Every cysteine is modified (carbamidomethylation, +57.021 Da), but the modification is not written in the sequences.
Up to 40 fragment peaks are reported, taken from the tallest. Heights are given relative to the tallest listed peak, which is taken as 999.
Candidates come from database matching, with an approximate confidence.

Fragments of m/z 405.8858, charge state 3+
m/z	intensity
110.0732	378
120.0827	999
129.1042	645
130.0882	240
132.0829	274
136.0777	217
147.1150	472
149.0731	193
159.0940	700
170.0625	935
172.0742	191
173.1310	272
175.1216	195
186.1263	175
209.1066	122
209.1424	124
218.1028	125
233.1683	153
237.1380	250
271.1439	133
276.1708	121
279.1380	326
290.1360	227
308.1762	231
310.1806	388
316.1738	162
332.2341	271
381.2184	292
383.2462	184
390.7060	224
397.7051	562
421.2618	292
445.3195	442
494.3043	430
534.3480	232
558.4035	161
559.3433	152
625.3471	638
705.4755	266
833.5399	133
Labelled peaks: none made
Proposed peptide: unknown
Neutral mass: 1214.636 Da

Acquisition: Conditions of this sample: material: bacterial cells; medium: meat simulation medium; time: exponential growth phase. Protease for the digest: trypsin. The mass spectrometer used was Q Exactive HF-X, with HCD as the fragmentation method.